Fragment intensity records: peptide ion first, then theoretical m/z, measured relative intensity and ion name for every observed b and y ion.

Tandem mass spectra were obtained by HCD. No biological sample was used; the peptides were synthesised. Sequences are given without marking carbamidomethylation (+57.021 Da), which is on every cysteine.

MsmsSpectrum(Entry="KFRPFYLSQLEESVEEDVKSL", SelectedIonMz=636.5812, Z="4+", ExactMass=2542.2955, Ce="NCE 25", mz_values=np.array([132.1019, 219.1339, 281.1658, 345.6871, 347.2289, 389.8818, 410.2083, 420.2318, 427.5765, 432.2718, 446.2973, 459.7426, 470.5907, 476.7738, 503.2586, 513.6049, 520.2898, 542.6156, 561.3243, 567.7798, 575.6384, 584.3191, 618.6526, 640.8611, 690.3668, 700.0091, 705.3824, 769.9037, 804.7409, 805.7408, 813.4197, 819.4094, 839.4563, 862.9540, 918.4778, 927.4753, 991.9965, 1005.5099, 1049.5100, 1099.0442, 1134.5525, 1167.6310]), intensity_values=np.array([197, 495, 10, 46, 464, 8, 177, 7, 63, 14, 184, 146, 197, 60, 73, 113, 42, 259, 358, 43, 18, 496, 42, 717, 575, 17, 605, 550, 130, 58, 778, 999, 17, 421, 131, 179, 19, 96, 138, 230, 64, 11]), assignment=["y1", "y2", "y5^2+", "y6^2+", "y3", "b9^3+", "y7^2+", "b6^2+", "b10^3+", "b3", "y4", "y8^2+", "b11^3+", "b7^2+", "y9^2+", "b12^3+", "b8^2+", "b13^3+", "y5", "y10^2+", "b14^3+", "b9^2+", "b15^3+", "b10^2+", "y6", "b17^3+", "b11^2+", "b12^2+", "b20^3+", "y20^3+", "b13^2+", "y7", "b6", "b14^2+", "y8", "b15^2+", "b16^2+", "y9", "b17^2+", "b18^2+", "y10", "b9"])

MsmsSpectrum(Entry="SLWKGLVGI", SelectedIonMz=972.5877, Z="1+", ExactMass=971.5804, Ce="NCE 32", mz_values=np.array([201.1234, 387.2027, 515.2977, 572.3191, 586.3923, 685.4032, 772.4716, 784.4716, 841.4930]), intensity_values=np.array([165, 429, 151, 773, 617, 999, 203, 848, 130]), assignment=["b2", "b3", "b4", "b5", "y6", "b6", "y7", "b7", "b8"])

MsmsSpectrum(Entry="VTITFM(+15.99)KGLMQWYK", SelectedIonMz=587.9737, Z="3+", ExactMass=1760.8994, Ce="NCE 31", mz_values=np.array([147.1128, 201.1234, 310.1761, 496.2554, 527.2811, 569.8036, 600.7988, 624.3140, 674.3331, 724.8569, 755.3545, 781.3989, 808.4042, 831.9227, 868.4386, 925.4600, 1053.5551, 1200.5905]), intensity_values=np.array([712, 847, 377, 186, 92, 69, 267, 208, 356, 999, 248, 585, 139, 437, 89, 517, 279, 75]), assignment=["y1", "b2", "y2", "y3", "y8^2+", "b10^2+", "y9^2+", "y4", "y10^2+", "y11^2+", "y5", "y12^2+", "b13^2+", "y13^2+", "y6", "y7", "y8", "y9"])

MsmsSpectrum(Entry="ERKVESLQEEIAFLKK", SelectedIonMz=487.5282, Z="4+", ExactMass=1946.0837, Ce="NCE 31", mz_values=np.array([147.1128, 194.6496, 257.1608, 268.1837, 275.2078, 286.1510, 303.7023, 321.6821, 324.1821, 360.2444, 365.1981, 367.1963, 388.2918, 410.2104, 414.2459, 421.7402, 424.7657, 485.7694, 489.2870, 513.3143, 535.3602, 550.2908, 553.3162, 601.0000, 606.3973, 609.8583, 614.8120, 642.3569, 653.3743, 671.3541, 706.8726, 719.4814, 729.3890, 842.4730, 848.5240, 970.5316, 977.5666, 1228.6168]), intensity_values=np.array([202, 13, 29, 126, 304, 43, 248, 32, 17, 82, 16, 39, 291, 19, 63, 147, 19, 291, 14, 45, 644, 635, 35, 13, 999, 28, 974, 103, 75, 145, 50, 239, 34, 50, 43, 31, 20, 14]), assignment=["y1", "y3^2+", "b4^2+", "y4^2+", "y2", "b2", "y5^2+", "b5^2+", "b8^3+", "y6^2+", "b6^2+", "b9^3+", "y3", "b10^3+", "b3", "b7^2+", "y7^2+", "b8^2+", "y8^2+", "b4", "y4", "b9^2+", "y9^2+", "b15^3+", "y5", "y10^2+", "b10^2+", "b5", "y11^2+", "b11^2+", "b12^2+", "y6", "b6", "b7", "y7", "b8", "y8", "b10"])

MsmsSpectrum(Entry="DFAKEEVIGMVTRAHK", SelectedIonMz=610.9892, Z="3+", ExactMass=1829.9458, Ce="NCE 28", mz_values=np.array([147.1128, 263.1026, 450.2476, 612.3576, 620.8452, 685.3665, 720.3199, 749.4139, 774.3979, 784.9325, 819.3883, 842.4665, 842.9274, 899.4880, 989.4938]), intensity_values=np.array([999, 240, 119, 167, 148, 260, 134, 242, 207, 295, 273, 135, 288, 357, 170]), assignment=["y1", "b2", "y8^2+", "y5", "y11^2+", "y12^2+", "b6", "y13^2+", "b14^2+", "y14^2+", "b7", "y7", "b15^2+", "y8", "b9"])

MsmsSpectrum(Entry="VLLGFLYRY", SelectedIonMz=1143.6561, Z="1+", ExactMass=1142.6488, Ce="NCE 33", mz_values=np.array([213.1598, 326.2438, 338.1823, 383.2653, 501.2456, 530.3337, 614.3297, 643.4178, 806.4811, 818.4196, 931.5036, 962.5822, 1044.5876]), intensity_values=np.array([483, 190, 239, 467, 317, 999, 108, 362, 140, 179, 213, 835, 87]), assignment=["b2", "b3", "y2", "b4", "y3", "b5", "y4", "b6", "b7", "y6", "y7", "b8", "y8"])